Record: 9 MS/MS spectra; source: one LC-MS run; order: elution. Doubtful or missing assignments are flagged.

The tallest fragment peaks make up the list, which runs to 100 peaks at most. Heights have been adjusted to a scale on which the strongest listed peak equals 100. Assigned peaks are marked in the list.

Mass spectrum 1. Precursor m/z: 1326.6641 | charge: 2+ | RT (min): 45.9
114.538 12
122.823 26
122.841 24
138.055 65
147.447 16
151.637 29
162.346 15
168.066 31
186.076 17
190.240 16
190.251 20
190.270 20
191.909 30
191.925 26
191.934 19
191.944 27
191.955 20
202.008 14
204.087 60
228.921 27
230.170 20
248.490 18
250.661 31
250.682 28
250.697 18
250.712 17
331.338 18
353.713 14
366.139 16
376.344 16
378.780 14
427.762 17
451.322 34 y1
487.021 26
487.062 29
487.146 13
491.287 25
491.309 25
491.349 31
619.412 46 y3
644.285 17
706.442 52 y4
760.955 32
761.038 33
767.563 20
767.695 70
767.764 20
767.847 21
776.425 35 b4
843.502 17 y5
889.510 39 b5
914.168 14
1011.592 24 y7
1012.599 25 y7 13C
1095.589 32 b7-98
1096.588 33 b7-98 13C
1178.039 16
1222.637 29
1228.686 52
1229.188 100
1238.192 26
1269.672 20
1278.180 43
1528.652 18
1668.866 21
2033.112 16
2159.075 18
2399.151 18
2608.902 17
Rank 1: (tmtpro)-SQQQLHS(ph)PALS(ph)PAHSPAK(tmtpro)
Assignment confidence: probable, 90%
PTMs: a TMTpro tag on the N-terminus, phosphorylation on S7, phosphorylation on S11 and a TMTpro tag on K18
Backbone bonds with an ion: 7 of 17
Stretches of unproven order: S1-Q4, H6-S11, P12-A13, P16-A17

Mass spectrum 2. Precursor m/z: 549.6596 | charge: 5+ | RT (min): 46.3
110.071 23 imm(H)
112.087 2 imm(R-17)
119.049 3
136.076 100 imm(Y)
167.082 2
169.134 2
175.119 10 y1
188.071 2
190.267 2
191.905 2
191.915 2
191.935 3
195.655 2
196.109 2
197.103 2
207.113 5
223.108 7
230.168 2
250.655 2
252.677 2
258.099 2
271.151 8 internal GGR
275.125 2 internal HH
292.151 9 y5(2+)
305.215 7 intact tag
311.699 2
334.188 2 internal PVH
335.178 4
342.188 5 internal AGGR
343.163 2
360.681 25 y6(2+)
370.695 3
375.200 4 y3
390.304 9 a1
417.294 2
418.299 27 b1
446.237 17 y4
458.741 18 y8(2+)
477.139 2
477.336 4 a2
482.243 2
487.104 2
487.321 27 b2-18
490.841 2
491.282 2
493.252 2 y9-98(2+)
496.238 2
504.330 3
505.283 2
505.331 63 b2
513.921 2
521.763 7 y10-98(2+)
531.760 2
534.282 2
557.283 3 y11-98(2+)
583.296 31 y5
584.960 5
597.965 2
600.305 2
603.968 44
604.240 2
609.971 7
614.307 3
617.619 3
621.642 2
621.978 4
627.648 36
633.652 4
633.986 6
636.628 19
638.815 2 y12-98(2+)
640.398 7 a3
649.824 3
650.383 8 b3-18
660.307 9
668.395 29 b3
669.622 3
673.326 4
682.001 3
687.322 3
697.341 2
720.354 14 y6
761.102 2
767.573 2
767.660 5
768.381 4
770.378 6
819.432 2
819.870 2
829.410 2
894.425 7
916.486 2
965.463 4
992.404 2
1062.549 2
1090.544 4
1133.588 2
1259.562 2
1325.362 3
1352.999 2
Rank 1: (tmtpro)-LSYAGGRPPS(ph)YAGS(ph)PVHHAAER
Assignment confidence: probable, 90%
Other possibilities: (tmtpro)-LSYAGGRPPSY(ph)AGS(ph)PVHHAAER (unlikely, 10%)
PTMs: a TMTpro tag on the N-terminus, phosphorylation on S10 and phosphorylation on S14
Backbone bonds with an ion: 9 of 21
Stretches of unproven order: A4-S14, P15-V16, A20-E21

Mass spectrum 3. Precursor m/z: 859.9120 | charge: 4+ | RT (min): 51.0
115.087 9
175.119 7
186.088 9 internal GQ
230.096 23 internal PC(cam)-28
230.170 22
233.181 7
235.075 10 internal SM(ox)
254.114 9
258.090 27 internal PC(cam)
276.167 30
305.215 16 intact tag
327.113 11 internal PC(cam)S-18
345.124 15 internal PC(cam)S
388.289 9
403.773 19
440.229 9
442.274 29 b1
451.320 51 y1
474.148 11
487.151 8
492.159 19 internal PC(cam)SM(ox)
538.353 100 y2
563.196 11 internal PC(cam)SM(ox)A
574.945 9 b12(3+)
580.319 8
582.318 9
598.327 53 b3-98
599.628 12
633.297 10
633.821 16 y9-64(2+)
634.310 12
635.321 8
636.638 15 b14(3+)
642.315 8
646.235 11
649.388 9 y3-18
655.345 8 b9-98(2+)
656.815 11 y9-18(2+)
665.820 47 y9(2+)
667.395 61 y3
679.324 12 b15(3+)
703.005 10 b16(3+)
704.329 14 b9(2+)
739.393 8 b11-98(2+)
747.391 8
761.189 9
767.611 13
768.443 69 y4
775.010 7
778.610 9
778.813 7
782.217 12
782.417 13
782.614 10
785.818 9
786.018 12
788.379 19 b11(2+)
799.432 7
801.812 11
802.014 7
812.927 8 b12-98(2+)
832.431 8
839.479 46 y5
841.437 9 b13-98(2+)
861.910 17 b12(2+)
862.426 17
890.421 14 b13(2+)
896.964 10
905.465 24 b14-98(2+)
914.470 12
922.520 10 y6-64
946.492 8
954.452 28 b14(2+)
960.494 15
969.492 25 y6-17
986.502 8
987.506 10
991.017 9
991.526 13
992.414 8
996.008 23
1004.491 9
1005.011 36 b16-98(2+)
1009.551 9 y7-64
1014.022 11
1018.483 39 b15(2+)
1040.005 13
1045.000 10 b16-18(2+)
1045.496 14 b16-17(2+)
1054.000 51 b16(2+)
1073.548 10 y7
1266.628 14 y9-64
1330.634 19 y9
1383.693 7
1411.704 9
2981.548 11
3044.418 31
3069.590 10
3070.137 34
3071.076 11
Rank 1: (tmtpro)-HSS(ph)PITDREPAFGQQAPC(cam)SM(ox)ATESK(tmtpro)
Assignment confidence: likely, 75%
Other possibilities: (tmtpro)-HS(ph)SPITDREPAFGQQAPC(cam)SM(ox)ATESK(tmtpro) (unlikely, 20%)

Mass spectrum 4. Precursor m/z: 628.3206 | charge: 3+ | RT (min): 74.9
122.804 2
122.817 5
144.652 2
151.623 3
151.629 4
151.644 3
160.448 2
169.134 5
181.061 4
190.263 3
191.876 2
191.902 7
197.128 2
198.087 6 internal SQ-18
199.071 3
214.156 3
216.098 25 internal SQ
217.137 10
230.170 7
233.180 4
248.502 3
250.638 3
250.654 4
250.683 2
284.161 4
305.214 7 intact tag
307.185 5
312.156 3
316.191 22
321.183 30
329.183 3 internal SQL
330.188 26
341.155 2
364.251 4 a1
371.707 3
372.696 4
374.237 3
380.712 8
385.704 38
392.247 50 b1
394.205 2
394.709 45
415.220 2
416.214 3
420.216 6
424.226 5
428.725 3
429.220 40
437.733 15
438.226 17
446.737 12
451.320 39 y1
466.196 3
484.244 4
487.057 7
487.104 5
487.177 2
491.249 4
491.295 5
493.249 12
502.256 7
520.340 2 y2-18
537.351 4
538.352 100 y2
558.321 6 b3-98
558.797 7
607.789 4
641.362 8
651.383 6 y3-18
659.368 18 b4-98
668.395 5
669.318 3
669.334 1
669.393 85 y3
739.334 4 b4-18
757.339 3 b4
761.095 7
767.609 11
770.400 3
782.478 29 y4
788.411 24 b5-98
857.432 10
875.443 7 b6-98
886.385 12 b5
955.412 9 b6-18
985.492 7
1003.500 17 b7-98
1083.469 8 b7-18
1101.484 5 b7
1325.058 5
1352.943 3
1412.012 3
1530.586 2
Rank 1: (tmtpro)-SPS(ph)TESQLMSK(tmtpro)
Assignment confidence: likely, 75%
Other possibilities: (tmtpro)-SPST(ph)ESQLMSK(tmtpro) (unlikely, 15%); (tmtpro)-S(ph)PSTESQLMSK(tmtpro) (unlikely, 5%)

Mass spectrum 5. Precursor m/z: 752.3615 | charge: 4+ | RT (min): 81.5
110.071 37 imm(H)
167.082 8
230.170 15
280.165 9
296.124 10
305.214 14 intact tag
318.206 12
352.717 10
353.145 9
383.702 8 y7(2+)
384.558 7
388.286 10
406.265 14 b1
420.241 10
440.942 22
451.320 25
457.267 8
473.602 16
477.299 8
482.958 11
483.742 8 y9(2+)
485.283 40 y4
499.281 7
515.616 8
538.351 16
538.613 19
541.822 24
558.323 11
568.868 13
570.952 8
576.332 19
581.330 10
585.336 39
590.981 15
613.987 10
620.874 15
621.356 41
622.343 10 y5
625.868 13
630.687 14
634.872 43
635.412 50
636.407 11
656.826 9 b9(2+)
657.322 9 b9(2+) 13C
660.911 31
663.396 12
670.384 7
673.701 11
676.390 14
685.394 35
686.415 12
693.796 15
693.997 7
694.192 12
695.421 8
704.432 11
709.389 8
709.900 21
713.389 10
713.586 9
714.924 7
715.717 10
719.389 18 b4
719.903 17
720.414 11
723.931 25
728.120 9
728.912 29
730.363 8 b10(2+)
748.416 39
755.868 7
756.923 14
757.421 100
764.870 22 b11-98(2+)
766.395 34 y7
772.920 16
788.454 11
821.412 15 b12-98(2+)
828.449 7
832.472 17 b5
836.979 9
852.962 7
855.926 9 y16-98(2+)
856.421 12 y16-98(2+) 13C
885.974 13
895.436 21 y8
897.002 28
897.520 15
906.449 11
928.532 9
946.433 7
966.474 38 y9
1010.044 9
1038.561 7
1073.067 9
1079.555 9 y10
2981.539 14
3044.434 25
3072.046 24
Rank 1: (tmtpro)-TPSELHNDNFS(ph)LSTIAEGSHPNVR
Assignment confidence: confident, 98%
PTMs: a TMTpro tag on the N-terminus and phosphorylation on S11
Backbone bonds with an ion: 11 of 23
Stretches of unproven order: P2-E4, H6-N9, S11-T14, G18-S19, P21-R24

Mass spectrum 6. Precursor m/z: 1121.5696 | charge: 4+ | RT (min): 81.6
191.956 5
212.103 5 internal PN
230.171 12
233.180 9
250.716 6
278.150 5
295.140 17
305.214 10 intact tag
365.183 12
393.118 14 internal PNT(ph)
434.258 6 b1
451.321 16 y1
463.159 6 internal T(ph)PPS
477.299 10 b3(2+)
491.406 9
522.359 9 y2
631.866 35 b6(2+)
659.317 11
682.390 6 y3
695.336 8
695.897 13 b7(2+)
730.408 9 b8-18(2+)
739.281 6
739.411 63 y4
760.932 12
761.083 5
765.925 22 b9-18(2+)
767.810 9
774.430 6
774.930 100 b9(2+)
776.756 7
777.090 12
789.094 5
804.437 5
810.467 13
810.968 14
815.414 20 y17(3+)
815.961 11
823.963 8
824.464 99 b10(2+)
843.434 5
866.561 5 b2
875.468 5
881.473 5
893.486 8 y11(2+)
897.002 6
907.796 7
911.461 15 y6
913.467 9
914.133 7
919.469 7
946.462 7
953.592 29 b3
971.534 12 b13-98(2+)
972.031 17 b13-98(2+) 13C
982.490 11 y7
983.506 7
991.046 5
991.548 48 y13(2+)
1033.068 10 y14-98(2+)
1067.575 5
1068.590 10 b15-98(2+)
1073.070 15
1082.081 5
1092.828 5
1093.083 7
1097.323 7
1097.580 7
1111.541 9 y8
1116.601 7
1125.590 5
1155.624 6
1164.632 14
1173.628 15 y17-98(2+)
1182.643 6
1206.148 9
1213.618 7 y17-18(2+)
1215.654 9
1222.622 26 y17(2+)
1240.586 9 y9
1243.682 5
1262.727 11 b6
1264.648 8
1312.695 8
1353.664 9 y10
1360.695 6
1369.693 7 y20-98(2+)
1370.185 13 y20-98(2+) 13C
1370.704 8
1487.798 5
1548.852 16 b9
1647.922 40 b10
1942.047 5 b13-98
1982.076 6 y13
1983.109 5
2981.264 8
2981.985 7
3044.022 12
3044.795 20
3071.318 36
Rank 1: (tmtpro)-EK(tmtpro)SPPDQSAVPNT(ph)PPST(ph)PVK(tmtpro)LEEAGDGC(cam)AK(tmtpro)
Assignment confidence: probable, 95%
Other possibilities: (tmtpro)-EK(tmtpro)SPPDQSAVPNT(ph)PPS(ph)TPVK(tmtpro)LEEAGDGC(cam)AK(tmtpro) (unlikely, 5%)
PTMs: a TMTpro tag on the N-terminus, a TMTpro tag on K2, phosphorylation on T13, phosphorylation on T17, a TMTpro tag on K20, carbamidomethylation on C28 and a TMTpro tag on K30
Backbone bonds with an ion: 19 of 29
Stretches of unproven order: P4-D6, S8-A9, P11-T13, P14-T17, P18-V19, G25-D26

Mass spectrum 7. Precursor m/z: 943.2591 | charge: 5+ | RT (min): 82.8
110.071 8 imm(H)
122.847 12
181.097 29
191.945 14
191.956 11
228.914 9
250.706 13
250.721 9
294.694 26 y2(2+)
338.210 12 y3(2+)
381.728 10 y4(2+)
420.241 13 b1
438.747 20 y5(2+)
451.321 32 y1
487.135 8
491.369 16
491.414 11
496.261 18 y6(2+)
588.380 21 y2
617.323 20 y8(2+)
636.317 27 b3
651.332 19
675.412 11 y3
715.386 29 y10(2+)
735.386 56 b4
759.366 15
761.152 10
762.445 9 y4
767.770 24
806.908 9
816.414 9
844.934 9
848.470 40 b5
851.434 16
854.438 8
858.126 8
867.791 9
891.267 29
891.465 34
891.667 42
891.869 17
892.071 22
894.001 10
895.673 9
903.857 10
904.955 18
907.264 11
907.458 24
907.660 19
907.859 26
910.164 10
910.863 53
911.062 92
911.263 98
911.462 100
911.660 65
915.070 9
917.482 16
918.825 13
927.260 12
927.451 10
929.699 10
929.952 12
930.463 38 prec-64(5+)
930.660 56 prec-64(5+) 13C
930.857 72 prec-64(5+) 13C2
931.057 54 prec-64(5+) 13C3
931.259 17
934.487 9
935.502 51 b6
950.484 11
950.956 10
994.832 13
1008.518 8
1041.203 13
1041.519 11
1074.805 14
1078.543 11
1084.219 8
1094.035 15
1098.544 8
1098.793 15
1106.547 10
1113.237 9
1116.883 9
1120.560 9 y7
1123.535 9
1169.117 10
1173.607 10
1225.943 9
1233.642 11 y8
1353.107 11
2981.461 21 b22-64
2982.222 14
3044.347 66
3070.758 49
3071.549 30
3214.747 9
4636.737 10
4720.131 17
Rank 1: (tmtpro)-DSEVLSPM(ox)ADES(ph)LAVSHK(tmtpro)DSLEAS(ph)PVLEDNSSHK(tmtpro)
Assignment confidence: unlikely, 25%
Other possibilities: (tmtpro)-DSEVLSPM(ox)ADESLAVSHK(tmtpro)DS(ph)LEAS(ph)PVLEDNSSHK(tmtpro) (unlikely, 15%); (tmtpro)-DSEVLSPM(ox)ADESLAVS(ph)HK(tmtpro)DSLEAS(ph)PVLEDNSSHK(tmtpro) (unlikely, 15%); (tmtpro)-DSEVLSPM(ox)ADES(ph)LAVS(ph)HK(tmtpro)DSLEASPVLEDNSSHK(tmtpro) (unlikely, 10%)

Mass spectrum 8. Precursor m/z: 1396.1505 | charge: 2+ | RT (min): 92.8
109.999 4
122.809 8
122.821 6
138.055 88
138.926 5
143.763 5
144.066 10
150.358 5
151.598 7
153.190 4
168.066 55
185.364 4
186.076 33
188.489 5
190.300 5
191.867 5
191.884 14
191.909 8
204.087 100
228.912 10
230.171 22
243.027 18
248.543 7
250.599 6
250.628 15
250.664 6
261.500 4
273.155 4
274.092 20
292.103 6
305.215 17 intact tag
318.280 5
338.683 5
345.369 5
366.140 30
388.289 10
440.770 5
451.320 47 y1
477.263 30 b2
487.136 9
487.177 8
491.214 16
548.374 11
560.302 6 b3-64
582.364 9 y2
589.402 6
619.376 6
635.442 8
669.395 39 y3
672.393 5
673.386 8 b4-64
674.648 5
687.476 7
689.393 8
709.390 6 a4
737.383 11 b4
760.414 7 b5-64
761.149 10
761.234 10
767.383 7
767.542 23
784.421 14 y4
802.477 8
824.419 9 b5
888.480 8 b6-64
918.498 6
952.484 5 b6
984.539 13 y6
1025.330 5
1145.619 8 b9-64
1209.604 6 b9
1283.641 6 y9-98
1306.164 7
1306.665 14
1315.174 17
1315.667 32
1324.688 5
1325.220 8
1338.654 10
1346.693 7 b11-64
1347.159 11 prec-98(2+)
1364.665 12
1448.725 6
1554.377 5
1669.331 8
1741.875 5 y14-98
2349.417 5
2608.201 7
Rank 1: (tmtpro)-GDM(ox)ISQSGLSNS(ph)TESLDSMK(tmtpro)
Assignment confidence: possible, 50%
Other possibilities: (tmtpro)-GDM(ox)ISQSGLSNST(ph)ESLDSMK(tmtpro) (unlikely, 25%); (tmtpro)-GDM(ox)ISQSGLS(ph)NSTESLDSMK(tmtpro) (unlikely, 15%); (tmtpro)-GDM(ox)ISQS(ph)GLSNSTESLDSMK(tmtpro) (unlikely, 5%)

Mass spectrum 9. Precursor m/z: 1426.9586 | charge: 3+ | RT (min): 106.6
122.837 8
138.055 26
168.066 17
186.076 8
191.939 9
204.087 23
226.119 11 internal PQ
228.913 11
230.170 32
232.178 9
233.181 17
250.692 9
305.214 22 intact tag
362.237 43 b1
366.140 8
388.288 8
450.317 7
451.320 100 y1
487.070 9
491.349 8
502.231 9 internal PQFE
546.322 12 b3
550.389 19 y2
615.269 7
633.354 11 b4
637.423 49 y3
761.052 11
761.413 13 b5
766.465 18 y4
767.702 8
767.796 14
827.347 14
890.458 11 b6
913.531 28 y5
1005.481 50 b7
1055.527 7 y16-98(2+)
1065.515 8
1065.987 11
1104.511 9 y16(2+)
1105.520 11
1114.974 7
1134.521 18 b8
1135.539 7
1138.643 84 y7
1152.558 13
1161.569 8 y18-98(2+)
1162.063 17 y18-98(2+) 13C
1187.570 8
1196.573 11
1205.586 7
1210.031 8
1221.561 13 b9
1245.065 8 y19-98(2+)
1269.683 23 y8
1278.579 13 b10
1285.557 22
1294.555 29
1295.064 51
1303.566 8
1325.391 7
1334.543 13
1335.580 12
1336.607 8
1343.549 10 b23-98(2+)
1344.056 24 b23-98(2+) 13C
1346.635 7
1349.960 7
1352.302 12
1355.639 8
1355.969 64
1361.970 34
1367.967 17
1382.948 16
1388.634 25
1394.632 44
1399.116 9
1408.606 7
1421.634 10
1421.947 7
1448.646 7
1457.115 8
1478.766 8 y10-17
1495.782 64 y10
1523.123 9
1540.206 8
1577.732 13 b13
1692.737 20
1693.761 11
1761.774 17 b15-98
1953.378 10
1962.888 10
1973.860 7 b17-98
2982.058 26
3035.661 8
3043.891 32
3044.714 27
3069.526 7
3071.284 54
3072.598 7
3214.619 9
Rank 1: (tmtpro)-GPSSQEDESGGLEDS(ph)PDRGAC(cam)ST(ph)PEMPQFESVK(tmtpro)
Assignment confidence: likely, 65%
Other possibilities: (tmtpro)-GPSSQEDESGGLEDS(ph)PDRGAC(cam)S(ph)TPEMPQFESVK(tmtpro) (unlikely, 30%)

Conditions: Sample: Mus musculus. Sample details: material: whole brain; time: postnatal day 21; extract: phosphopeptide immunoaffinity enrichment. Digested with trypsin. Instrument used: Orbitrap Fusion. Fragmentation used: HCD.